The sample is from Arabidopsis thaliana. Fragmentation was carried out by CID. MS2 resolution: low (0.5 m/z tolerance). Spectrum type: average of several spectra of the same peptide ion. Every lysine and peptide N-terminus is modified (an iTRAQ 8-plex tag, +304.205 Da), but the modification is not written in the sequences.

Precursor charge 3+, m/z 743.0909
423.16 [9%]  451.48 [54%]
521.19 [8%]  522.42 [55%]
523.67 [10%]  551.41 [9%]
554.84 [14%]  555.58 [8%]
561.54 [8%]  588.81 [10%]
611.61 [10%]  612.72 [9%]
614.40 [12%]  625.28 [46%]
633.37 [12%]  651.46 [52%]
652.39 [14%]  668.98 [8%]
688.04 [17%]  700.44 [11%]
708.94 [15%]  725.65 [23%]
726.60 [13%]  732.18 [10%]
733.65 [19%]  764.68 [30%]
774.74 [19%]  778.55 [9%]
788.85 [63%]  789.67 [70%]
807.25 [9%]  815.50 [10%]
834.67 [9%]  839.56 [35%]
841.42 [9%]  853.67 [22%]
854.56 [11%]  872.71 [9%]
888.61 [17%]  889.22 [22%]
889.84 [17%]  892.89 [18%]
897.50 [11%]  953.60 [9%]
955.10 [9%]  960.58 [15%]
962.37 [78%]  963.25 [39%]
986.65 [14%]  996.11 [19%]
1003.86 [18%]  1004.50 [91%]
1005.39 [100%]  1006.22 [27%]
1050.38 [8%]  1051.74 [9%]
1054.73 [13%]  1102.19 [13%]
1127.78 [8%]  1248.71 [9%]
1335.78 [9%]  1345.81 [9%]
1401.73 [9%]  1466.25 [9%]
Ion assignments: y1 at 451.48; y2 at 522.42; b8 2+ at 551.41; b9 2+ at 625.28; y3 at 651.46; y3 M+1 at 652.39; y4 at 764.68; b12 2+ at 788.85; b6 at 839.56; b13 2+ at 853.67; b14 2+ at 889.22; b7 at 986.65; b9 at 1248.71; b10 at 1335.78
Candidate: GPPALVFDFSQLEAK
Confidence: very strong
Elemental formula: C90[13C]14H163N23[15N]2O28 | Calculated monoisotopic mass: 2226.2510 Da | Share of listed intensity explained: 32% | Bond coverage: 9 of 14 | Protein match: Coatomer subunit alpha-2 (At2g21390, Q9SJT9) | Order not shown by the fragments: G1-V6